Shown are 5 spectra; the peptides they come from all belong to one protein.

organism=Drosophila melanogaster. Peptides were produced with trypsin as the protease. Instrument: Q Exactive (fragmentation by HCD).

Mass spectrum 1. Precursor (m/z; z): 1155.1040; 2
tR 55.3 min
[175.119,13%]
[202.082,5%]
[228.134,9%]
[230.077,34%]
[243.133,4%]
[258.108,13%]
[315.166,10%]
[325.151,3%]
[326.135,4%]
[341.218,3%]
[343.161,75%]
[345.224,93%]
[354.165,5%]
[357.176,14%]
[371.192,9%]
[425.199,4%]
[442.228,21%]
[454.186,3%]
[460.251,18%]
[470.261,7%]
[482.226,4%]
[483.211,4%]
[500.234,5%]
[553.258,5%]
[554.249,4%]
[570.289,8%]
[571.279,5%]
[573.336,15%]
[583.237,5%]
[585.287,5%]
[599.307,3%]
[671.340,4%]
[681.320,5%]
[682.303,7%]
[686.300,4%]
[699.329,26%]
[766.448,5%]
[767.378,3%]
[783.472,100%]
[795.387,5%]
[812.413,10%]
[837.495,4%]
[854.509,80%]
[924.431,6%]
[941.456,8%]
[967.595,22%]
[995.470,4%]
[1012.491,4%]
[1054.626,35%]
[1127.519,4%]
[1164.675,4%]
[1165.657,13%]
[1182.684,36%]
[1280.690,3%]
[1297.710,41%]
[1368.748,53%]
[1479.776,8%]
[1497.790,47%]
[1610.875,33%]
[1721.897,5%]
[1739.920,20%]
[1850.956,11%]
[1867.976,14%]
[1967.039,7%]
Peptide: NDIVQELEADQSIAPIIDGIR
ID confidence: almost certain, 99%
Fragment ions:
175.119	y1
345.224	y3
460.251	y4
573.336	y5
783.472	y7
854.509	y8
967.595	y9
1054.626	y10
1182.684	y11
1297.710	y12
1368.748	y13
1497.790	y14
1610.875	y15
1739.920	y16
1867.976	y17
1967.039	y18
230.077	b2
343.161	b3
442.228	b4
570.289	b5
699.329	b6
812.413	b7
941.456	b8
1012.491	b9
1127.519	b10
766.448	y7-NH3
1164.675	y11-H2O
1165.657	y11-NH3
1280.690	y12-NH3
1479.776	y14-H2O
1721.897	y16-H2O
1850.956	y17-NH3
325.151	b3-H2O
326.135	b3-NH3
425.199	b4-NH3
553.258	b5-NH3
681.320	b6-H2O
682.303	b6-NH3
795.387	b7-NH3
924.431	b8-NH3
995.470	b9-NH3
202.082	a2
315.166	a3
671.340	a6
228.134	internal VQ
243.133	internal EL
258.108	internal QE
341.218	internal IVQ
357.176	internal VQE
371.192	internal QEL
470.261	internal IVQE
500.234	internal QELE

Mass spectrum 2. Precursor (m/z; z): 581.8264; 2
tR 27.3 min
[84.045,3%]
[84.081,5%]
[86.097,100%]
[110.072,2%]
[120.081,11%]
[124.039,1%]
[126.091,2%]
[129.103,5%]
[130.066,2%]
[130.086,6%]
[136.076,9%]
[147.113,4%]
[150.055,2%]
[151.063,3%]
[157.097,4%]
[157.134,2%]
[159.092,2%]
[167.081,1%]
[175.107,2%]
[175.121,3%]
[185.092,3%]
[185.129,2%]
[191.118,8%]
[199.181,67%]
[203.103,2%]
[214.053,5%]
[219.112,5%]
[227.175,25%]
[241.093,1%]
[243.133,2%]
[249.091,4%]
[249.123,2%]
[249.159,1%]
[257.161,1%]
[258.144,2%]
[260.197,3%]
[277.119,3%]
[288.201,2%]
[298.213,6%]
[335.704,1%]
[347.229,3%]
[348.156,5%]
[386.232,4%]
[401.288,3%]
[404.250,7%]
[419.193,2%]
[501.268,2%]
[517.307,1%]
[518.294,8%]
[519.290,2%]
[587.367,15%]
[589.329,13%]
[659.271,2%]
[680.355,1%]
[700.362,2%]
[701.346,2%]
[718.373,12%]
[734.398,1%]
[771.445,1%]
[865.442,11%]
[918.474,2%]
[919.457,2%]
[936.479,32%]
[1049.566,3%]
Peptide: IIAFEANGSLK
ID confidence: almost certain, 99%
Fragment ions:
147.113	y1
260.197	y2
347.229	y3
404.250	y4
518.294	y5
589.329	y6
718.373	y7
865.442	y8
936.479	y9
1049.566	y10
227.175	b2
298.213	b3
129.103	y1-H2O
130.086	y1-NH3
501.268	y5-NH3
700.362	y7-H2O
701.346	y7-NH3
918.474	y9-H2O
919.457	y9-NH3
199.181	a2
157.134	internal IA-CO
185.129	internal IA
191.118	internal AF-CO
219.112	internal AF
249.123	internal FE-CO
258.144	internal GSL
277.119	internal FE
348.156	internal AFE
419.193	internal AFEA
84.045	E-H2O immonium
84.081	K-NH3 immonium
86.097	L/I immonium
120.081	F immonium

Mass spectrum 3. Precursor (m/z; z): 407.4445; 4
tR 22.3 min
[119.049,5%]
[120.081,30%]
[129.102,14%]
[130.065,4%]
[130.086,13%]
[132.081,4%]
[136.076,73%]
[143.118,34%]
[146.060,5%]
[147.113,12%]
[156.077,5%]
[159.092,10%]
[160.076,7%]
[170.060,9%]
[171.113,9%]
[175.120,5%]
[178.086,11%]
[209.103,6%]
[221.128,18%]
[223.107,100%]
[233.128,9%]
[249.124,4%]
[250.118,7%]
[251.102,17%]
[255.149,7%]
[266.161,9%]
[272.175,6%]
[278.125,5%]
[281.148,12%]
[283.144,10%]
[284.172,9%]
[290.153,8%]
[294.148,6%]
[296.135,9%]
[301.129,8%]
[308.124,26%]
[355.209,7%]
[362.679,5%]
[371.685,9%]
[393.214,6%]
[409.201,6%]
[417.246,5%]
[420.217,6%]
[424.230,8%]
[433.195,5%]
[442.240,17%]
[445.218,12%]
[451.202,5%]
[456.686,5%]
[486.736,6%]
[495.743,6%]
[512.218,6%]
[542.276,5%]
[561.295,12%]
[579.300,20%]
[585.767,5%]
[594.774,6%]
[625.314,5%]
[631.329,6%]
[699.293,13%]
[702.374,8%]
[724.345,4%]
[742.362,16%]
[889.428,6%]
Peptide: SYGLDTTFYHSAHK
ID confidence: almost certain, 99%
Fragment ions:
147.113	y1
284.172	y2
355.209	y3
442.240	y4
579.300	y5
290.153	y5++
742.362	y6
371.685	y6++
889.428	y7
445.218	y7++
495.743	y8++
251.102	b2
308.124	b3
129.102	y1-H2O
130.086	y1-NH3
266.161	y2-H2O
424.230	y4-H2O
561.295	y5-H2O
281.148	y5-H2O++
724.345	y6-H2O
362.679	y6-H2O++
486.736	y8-H2O++
594.774	y10-H2O++
223.107	a2
143.118	internal GL-CO
171.113	internal GL
209.103	internal AH
221.128	internal TF-CO
249.124	internal TF
278.125	internal HSA-H2O
296.135	internal HSA
301.129	internal YH
433.195	internal HSAH
120.081	F immonium
136.076	Y immonium

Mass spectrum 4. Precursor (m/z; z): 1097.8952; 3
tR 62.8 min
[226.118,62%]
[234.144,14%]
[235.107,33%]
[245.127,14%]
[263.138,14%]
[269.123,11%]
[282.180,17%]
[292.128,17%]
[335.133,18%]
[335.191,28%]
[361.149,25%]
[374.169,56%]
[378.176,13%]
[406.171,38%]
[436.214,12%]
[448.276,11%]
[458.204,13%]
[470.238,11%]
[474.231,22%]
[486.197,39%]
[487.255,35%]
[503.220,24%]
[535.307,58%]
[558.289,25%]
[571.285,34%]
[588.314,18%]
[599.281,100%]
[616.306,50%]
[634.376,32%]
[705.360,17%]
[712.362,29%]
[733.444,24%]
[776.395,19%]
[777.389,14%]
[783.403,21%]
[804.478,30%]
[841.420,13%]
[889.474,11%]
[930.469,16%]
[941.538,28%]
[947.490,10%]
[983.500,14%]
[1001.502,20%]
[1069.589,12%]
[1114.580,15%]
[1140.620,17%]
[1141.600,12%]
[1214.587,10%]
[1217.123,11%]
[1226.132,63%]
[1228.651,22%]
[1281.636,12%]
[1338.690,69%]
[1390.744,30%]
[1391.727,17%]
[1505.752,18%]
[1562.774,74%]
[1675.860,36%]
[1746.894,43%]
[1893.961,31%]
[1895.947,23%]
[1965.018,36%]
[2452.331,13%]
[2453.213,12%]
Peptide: AYGNPLPQPFEIAFALGDYSAQHAVVSITSK
ID confidence: almost certain, 99%
Fragment ions:
234.144	y2
335.191	y3
448.276	y4
535.307	y5
634.376	y6
733.444	y7
804.478	y8
941.538	y9
1069.589	y10
1140.620	y11
1390.744	y13
1505.752	y14
1562.774	y15
1675.860	y16
1746.894	y17
1893.961	y18
947.490	y18++
1965.018	y19
1226.132	y23++
1338.690	y25++
235.107	b2
292.128	b3
406.171	b4
503.220	b5
616.306	b6
841.420	b8
1214.587	b11
1217.123	y23-H2O++
1281.636	y24-NH3++
486.197	b5-NH3
599.281	b6-NH3
378.176	a4
588.314	a6
226.118	internal PQ
245.127	internal PF
269.123	internal GNP
335.133	internal YGN
374.169	internal PFE
470.238	internal PQPF
487.255	internal PFEI
558.289	internal PFEIA
705.360	internal PFEIAF
712.362	internal PQPFEI

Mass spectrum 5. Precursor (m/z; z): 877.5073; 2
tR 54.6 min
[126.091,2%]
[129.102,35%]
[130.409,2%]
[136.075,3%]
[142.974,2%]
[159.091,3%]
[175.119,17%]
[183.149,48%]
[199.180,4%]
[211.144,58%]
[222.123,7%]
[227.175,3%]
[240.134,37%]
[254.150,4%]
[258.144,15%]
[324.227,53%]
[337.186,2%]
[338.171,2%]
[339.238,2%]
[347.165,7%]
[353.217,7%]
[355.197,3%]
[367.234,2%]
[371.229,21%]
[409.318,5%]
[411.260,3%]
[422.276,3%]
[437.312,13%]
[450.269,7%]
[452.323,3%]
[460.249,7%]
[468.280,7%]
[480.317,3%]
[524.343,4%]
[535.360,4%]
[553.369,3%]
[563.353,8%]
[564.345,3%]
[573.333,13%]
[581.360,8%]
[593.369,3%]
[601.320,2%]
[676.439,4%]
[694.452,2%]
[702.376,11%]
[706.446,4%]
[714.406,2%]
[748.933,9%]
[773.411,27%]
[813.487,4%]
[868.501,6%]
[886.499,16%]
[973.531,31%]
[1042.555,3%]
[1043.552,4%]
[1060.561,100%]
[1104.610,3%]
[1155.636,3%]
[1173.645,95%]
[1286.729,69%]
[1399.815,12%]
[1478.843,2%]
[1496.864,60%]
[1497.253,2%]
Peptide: EKPIIISSIAELLGDR
ID confidence: almost certain, 99%
Fragment ions:
175.119	y1
347.165	y3
460.249	y4
573.333	y5
702.376	y6
773.411	y7
886.499	y8
973.531	y9
1060.561	y10
1173.645	y11
1286.729	y12
1399.815	y13
1496.864	y14
748.933	y14++
258.144	b2
355.197	b3
468.280	b4
581.360	b5
694.452	b6
868.501	b8
1042.555	y10-H2O
1155.636	y11-H2O
1478.843	y14-H2O
240.134	b2-H2O
337.186	b3-H2O
338.171	b3-NH3
450.269	b4-H2O
563.353	b5-H2O
564.345	b5-NH3
676.439	b6-H2O
553.369	a5
183.149	internal PI-CO
199.180	internal II-CO
211.144	internal PI
227.175	internal II
324.227	internal PII
339.238	internal KPI
437.312	internal PIII
452.323	internal KPII
524.343	internal PIIIS
1043.552	y10-H2O isotope

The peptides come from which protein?
Apolipophorins (apolpp, Q9V496).